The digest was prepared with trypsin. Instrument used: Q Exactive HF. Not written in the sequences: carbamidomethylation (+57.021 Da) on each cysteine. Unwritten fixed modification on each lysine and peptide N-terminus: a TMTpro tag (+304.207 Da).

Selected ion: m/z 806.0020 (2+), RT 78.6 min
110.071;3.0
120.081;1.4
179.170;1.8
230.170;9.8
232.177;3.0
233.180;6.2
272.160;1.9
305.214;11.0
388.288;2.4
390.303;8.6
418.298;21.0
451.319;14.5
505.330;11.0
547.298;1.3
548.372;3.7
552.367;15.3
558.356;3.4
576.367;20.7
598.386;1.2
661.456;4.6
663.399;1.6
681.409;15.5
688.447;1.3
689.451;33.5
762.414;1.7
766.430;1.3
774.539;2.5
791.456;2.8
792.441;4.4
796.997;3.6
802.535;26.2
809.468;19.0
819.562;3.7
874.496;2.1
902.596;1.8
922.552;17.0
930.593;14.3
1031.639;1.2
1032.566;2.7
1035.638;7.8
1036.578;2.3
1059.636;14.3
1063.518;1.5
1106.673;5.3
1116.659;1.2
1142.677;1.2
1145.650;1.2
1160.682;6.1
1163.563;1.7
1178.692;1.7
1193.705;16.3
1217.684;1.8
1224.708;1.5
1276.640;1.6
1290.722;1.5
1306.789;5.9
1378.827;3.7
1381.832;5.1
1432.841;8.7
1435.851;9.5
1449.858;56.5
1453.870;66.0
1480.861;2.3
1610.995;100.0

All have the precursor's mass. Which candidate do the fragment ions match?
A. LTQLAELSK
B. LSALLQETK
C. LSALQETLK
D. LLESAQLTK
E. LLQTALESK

Option: B; peptide: LSALLQETK.

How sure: confident, 99%
Fragment ions:
m/z 272.160: internal-SAL
m/z 305.214: cleaved tag
m/z 390.303: a1
m/z 418.298: b1
m/z 451.319: y1
m/z 505.330: b2
m/z 548.372: a3
m/z 552.367: y2
m/z 558.356: b3-H2O
m/z 576.367: b3
m/z 661.456: a4
m/z 663.399: y3-H2O
m/z 681.409: y3
m/z 689.451: b4
m/z 774.539: a5
m/z 791.456: y4-H2O
m/z 792.441: y4-NH3
m/z 796.997: prec-H2O^2
m/z 802.535: b5
m/z 809.468: y4
m/z 902.596: a6
m/z 922.552: y5
m/z 930.593: b6
m/z 1031.639: a7
m/z 1035.638: y6
m/z 1059.636: b7
m/z 1106.673: y7
m/z 1142.677: b8-H2O
m/z 1160.682: b8
m/z 1193.705: y8
m/z 1610.995: prec